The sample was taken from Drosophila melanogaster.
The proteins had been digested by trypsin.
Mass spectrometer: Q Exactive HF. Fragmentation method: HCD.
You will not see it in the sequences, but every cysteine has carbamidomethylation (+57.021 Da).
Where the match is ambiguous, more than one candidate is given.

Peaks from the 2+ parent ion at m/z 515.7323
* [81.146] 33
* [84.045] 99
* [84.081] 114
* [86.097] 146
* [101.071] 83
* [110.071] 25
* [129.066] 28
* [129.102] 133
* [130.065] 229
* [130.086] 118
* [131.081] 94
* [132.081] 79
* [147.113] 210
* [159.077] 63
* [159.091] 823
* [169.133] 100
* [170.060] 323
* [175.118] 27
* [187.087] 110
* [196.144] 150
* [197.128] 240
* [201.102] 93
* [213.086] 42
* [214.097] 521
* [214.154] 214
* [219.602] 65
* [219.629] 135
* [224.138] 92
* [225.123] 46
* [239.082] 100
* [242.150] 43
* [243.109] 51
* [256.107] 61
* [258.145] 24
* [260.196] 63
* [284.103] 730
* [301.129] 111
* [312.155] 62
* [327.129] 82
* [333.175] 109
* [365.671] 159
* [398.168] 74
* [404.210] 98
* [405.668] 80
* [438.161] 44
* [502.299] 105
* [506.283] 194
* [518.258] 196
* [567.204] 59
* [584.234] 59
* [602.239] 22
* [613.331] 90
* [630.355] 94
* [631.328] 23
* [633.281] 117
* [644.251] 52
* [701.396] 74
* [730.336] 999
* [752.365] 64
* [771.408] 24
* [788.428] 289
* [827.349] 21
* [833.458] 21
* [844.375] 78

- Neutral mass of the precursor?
  1029.450 Da. Working: subtract the proton mass 1.00728 from the m/z, then multiply by 2.

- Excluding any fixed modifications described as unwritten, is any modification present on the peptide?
  No, none.

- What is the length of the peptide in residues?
  9 residues long.

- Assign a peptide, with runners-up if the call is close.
  WNPDNAGEK (0.99)

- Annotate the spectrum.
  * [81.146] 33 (n/a)
* [84.045] 99 (imm(E-18))
* [84.081] 114 (imm(K-17))
* [86.097] 146 (n/a)
* [101.071] 83 (internal AG-28)
* [110.071] 25 (n/a)
* [129.066] 28 (internal AG)
* [129.102] 133 (y1-18)
* [130.065] 229 (n/a)
* [130.086] 118 (y1-17)
* [131.081] 94 (n/a)
* [132.081] 79 (n/a)
* [147.113] 210 (y1)
* [159.077] 63 (n/a)
* [159.091] 823 (imm(W))
* [169.133] 100 (n/a)
* [170.060] 323 (n/a)
* [175.118] 27 (n/a)
* [187.087] 110 (n/a)
* [196.144] 150 (n/a)
* [197.128] 240 (n/a)
* [201.102] 93 (n/a)
* [213.086] 42 (internal PD)
* [214.097] 521 (n/a)
* [214.154] 214 (n/a)
* [219.602] 65 (n/a)
* [219.629] 135 (n/a)
* [224.138] 92 (n/a)
* [225.123] 46 (n/a)
* [239.082] 100 (n/a)
* [242.150] 43 (n/a)
* [243.109] 51 (internal NAG)
* [256.107] 61 (n/a)
* [258.145] 24 (y2-18)
* [260.196] 63 (n/a)
* [284.103] 730 (b2-17)
* [301.129] 111 (b2)
* [312.155] 62 (n/a)
* [327.129] 82 (internal NPD)
* [333.175] 109 (y3)
* [365.671] 159 (y7^2)
* [398.168] 74 (internal PDNA)
* [404.210] 98 (y4)
* [405.668] 80 (n/a)
* [438.161] 44 (n/a)
* [502.299] 105 (n/a)
* [506.283] 194 (n/a)
* [518.258] 196 (y5)
* [567.204] 59 (n/a)
* [584.234] 59 (internal PDNAGE)
* [602.239] 22 (n/a)
* [613.331] 90 (n/a)
* [630.355] 94 (n/a)
* [631.328] 23 (n/a)
* [633.281] 117 (y6)
* [644.251] 52 (n/a)
* [701.396] 74 (n/a)
* [730.336] 999 (y7)
* [752.365] 64 (n/a)
* [771.408] 24 (n/a)
* [788.428] 289 (n/a)
* [827.349] 21 (y8-17)
* [833.458] 21 (n/a)
* [844.375] 78 (y8)